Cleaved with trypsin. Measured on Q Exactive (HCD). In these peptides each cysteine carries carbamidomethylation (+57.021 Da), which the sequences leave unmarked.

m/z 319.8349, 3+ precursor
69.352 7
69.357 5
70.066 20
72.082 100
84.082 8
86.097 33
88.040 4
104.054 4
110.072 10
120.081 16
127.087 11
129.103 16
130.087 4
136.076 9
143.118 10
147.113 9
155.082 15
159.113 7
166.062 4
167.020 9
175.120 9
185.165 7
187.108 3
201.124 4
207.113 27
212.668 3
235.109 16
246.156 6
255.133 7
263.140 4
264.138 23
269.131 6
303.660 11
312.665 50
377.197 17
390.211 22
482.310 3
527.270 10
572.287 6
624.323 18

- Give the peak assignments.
  y1 +R at 175.120, y4 +SAG at 390.211, y5 +H at 527.270, y5++ at 264.138, y6 +P at 624.323, y6++ at 312.665, b2 +VS at 187.108, y5-H2O++ at 255.133, y6-H2O++ at 303.660, y7-H2O++ at 377.197, a2 at 159.113, internal-SF-CO at 207.113, internal-SF at 235.109, imm. P at 70.066, imm. V at 72.082, imm. H at 110.072, imm. F at 120.081

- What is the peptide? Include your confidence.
  VSFPHSAGR
Assignment confidence: 99%
Not ruled out: nothing close

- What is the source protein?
  Protein-glucosylgalactosylhydroxylysine glucosidase (Pgghg, Q8BP56), residues 676 to 684.